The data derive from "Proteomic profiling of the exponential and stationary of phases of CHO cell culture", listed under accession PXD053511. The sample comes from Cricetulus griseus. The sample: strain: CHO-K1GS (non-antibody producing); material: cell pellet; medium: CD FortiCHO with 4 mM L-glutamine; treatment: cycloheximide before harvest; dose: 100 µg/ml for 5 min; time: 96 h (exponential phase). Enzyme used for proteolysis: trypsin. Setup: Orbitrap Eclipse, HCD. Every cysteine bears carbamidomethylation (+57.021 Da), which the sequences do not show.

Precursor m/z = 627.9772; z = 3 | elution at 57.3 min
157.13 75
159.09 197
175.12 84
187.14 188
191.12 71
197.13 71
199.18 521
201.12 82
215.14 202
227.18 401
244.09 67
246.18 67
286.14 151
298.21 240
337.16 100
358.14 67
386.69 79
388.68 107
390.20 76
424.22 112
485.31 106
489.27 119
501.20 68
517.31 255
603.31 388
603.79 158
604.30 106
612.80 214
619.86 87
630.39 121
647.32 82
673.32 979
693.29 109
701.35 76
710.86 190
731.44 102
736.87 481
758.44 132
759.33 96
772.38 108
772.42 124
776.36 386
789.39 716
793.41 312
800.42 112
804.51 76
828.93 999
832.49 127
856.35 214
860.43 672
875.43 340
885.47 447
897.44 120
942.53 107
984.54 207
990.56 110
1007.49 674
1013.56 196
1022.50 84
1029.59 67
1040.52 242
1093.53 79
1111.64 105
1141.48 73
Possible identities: {"FKNEQEVFAWNNEVK": 0.99}
Modifications: none
Theoretical neutral mass: 1880.9057 Da
Error: +2.2 ppm
Intensity explained: 31%
Bond coverage: 8 of 14
Neutral mass: 1880.910 Da
What each peak is:
157.13 75 unknown
159.09 197 Imm-W
175.12 84 unknown
187.14 188 unknown
191.12 71 unknown
197.13 71 unknown
199.18 521 unknown
201.12 82 unknown
215.14 202 unknown
227.18 401 unknown
244.09 67 unknown
246.18 67 y2
286.14 151 unknown
298.21 240 unknown
337.16 100 unknown
358.14 67 int NNE
386.69 79 y6-NH3(2+)
388.68 107 b6(2+)
390.20 76 unknown
424.22 112 unknown
485.31 106 unknown
489.27 119 y4
501.20 68 int NEQE
517.31 255 unknown
603.31 388 y5
603.79 158 unknown
604.30 106 unknown
612.80 214 unknown
619.86 87 unknown
630.39 121 unknown
647.32 82 b5
673.32 979 unknown
693.29 109 unknown
701.35 76 unknown
710.86 190 unknown
731.44 102 unknown
736.87 481 unknown
758.44 132 unknown
759.33 96 b6-NH3
772.38 108 unknown
772.42 124 unknown
776.36 386 b6
789.39 716 y6
793.41 312 unknown
800.42 112 unknown
804.51 76 unknown
828.93 999 unknown
832.49 127 unknown
856.35 214 unknown
860.43 672 y7
875.43 340 b7
885.47 447 unknown
897.44 120 unknown
942.53 107 unknown
984.54 207 unknown
990.56 110 unknown
1007.49 674 y8
1013.56 196 unknown
1022.50 84 b8
1029.59 67 unknown
1040.52 242 unknown
1093.53 79 b9
1111.64 105 unknown
1141.48 73 unknown